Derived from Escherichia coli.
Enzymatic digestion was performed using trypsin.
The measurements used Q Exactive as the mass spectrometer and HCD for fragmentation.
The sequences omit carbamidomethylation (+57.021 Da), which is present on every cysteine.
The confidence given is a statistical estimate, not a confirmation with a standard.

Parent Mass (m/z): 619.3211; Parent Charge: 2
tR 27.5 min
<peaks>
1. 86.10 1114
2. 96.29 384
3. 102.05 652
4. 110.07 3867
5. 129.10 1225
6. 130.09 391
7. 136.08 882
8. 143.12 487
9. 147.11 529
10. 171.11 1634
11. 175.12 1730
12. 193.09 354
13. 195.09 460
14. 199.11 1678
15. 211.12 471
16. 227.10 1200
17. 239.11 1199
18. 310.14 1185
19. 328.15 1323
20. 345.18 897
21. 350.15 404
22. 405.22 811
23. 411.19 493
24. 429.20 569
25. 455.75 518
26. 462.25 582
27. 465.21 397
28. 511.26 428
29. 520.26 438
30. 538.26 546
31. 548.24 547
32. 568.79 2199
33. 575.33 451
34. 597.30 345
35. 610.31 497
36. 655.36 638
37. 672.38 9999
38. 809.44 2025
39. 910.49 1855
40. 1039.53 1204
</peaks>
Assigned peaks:
m/z 672.38: y5
m/z 110.07: Imm-H
m/z 568.79: y9++
m/z 809.44: y6
m/z 910.49: y7
m/z 175.12: y1
m/z 199.11: b2
m/z 171.11: a2
m/z 328.15: b3
m/z 1039.53: y8
m/z 227.10: PE internal
m/z 239.11: TH internal
m/z 310.14: b3-H2O
m/z 86.10: Imm-L/I
m/z 405.22: y6++
m/z 102.05: Imm-E
m/z 655.36: y5-NH3
m/z 462.25: y3
m/z 429.20: b4
m/z 548.24: b5-H2O
m/z 455.75: y7++
m/z 610.31: precursor-H2O++
m/z 411.19: b4-H2O
m/z 211.12: TH-CO internal
m/z 575.33: y4
m/z 511.26: y8-H2O++
m/z 465.21: PETH internal
Rank 1: TPETHPLTWR
Posterior probability: 0.99
PTMs: none
Calculated mass: 1236.6251 Da
Mass error: +2.0 ppm
Intensity explained: 84%
Cleavages seen: 8 of 9
From protein: NADH-quinone oxidoreductase subunit F (nuoF, P31979)
Protein positions: 7-16
Neutral mass: 1236.628 Da